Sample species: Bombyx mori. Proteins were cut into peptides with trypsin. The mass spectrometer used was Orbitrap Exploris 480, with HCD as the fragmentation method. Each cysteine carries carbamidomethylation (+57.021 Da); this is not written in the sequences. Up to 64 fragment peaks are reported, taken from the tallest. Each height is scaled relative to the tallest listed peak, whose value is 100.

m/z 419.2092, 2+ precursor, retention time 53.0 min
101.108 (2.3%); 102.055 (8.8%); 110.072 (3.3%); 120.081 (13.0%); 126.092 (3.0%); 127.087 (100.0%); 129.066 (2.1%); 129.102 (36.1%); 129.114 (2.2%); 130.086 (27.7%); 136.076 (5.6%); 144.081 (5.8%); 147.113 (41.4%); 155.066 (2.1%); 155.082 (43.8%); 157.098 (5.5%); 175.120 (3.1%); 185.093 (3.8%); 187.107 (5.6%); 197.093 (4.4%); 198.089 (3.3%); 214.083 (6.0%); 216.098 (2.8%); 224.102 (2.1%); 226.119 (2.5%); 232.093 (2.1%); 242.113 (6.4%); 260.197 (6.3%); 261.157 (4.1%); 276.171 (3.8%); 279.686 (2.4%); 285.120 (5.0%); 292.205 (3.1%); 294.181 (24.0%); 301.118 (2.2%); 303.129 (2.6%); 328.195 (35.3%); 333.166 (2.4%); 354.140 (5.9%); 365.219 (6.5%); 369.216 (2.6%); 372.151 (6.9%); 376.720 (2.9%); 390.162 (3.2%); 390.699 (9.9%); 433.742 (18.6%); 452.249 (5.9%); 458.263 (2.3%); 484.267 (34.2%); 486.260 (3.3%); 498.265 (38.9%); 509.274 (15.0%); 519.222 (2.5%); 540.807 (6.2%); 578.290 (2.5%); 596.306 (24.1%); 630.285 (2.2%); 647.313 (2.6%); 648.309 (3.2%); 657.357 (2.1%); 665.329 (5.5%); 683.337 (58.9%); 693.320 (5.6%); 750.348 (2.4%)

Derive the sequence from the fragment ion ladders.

Neutral precursor mass: 836.404 Da, from m/z 419.2092 at charge 2+.

y-ion series, C-terminus onward, starting at 19.018 (water plus a proton):
y1 147.113: +128.095 = K
y2 294.181: +147.068 = F
y3 365.219: +71.038 = A
y4 452.249: +87.030 = S
y5 509.274: +57.025 = G
y6 596.306: +87.032 = S
y7 683.337: +87.031 = S
Last y ion to MH+: 154.07 = possibly G + P

b series, reading in from the N-terminus, initial value a proton (1.007):
b2 155.082: +154.075 = possibly G + P
b3 242.113: +87.031 = S

These steps get as far as [gap 154.075]SSGSAFK, leaving the gaps open.

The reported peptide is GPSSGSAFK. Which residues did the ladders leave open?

154.075 = GP (calculated 154.074)
Total: 836.403 Da calculated, 836.404 Da from the precursor.

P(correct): 0.99
Ion assignments:
immonium K 101.108
immonium F 120.081
a2 127.087
y1-H2O 129.102
y1-NH3 130.086
y1 147.113
b2 155.082
PS-CO internal 157.098
PS internal 185.093
GSA-H2O internal 198.089
SSG-H2O internal 214.083
GSA internal 216.098
b3-H2O 224.102
SSG internal 232.093
b3 242.113
y2-H2O 276.171
y2 294.181
SGSA internal 303.129
y7-H2O++ 333.166
y3 365.219
y8++ 390.699
y4 452.249
y5 509.274
y6-H2O 578.290
y6 596.306
y7-H2O 665.329
y7 683.337